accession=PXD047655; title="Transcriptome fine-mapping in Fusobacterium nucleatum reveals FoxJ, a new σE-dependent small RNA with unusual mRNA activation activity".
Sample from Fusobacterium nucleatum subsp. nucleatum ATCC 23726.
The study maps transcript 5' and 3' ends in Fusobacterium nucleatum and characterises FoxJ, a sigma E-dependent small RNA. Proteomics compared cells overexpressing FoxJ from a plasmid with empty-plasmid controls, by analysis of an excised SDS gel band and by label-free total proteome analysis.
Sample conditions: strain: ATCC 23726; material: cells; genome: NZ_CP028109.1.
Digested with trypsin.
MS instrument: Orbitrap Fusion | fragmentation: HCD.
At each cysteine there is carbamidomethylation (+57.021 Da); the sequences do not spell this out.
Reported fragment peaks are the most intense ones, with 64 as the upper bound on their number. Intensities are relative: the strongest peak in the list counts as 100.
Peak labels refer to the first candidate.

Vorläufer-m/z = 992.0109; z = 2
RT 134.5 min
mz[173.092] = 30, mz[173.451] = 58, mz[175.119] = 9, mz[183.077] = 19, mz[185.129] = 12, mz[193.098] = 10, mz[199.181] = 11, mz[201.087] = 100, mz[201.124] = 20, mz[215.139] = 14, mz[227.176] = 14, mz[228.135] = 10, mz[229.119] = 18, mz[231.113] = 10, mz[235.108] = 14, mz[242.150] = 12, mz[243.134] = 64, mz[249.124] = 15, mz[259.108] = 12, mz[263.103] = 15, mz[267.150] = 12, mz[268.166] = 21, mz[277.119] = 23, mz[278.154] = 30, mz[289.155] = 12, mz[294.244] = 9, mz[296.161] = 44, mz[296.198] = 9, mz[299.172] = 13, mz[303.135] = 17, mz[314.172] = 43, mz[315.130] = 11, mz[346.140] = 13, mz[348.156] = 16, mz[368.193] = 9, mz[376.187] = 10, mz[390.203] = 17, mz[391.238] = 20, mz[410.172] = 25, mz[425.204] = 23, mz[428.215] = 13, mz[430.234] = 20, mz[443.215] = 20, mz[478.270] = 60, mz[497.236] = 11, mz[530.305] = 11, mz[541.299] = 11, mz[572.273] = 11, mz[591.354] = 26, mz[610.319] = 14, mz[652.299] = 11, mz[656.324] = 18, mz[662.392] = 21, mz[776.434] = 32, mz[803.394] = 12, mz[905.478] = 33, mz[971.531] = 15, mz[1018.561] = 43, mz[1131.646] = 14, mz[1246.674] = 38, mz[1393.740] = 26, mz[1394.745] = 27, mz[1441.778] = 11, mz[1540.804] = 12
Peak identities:
278.154	y(2) +MK
391.238	y(3) +L
478.270	y(4) +S
591.354	y(5) +L
662.392	y(6) +A
776.434	y(7) +N
905.478	y(8) +E
1018.561	y(9) +L
1131.646	y(10) +I
1246.674	y(11) +D
1393.740	y(12) +F
1540.804	y(13) +F
201.087	b(2) +EA
314.172	b(3) +L
443.215	b(4) +E
183.077	b(2)-H2O
296.161	b(3)-H2O
425.204	b(4)-H2O
572.273	b(5)-H2O
173.092	a(2)
185.129	int(AL)
199.181	int(IL-CO)
201.124	int(LS)
215.139	int(LE-CO)
227.176	int(IL)
229.119	int(DI)
235.108	int(FD-CO)
243.134	int(LE)
249.124	int(EF-CO)
259.108	int(EF-H2O)
263.103	int(FD)
277.119	int(EF)
299.172	int(NAL)
315.130	int(ENA)
376.187	int(FDI)
390.203	int(LEF)
410.172	int(FFD)
428.215	int(LENA)
1394.745	y(12) isotope
Proposed peptide: EALEFFDILENALSLMK - 50%; EALEFFDILENAISLMK - 50%
Measured neutral mass: 1982.007 Da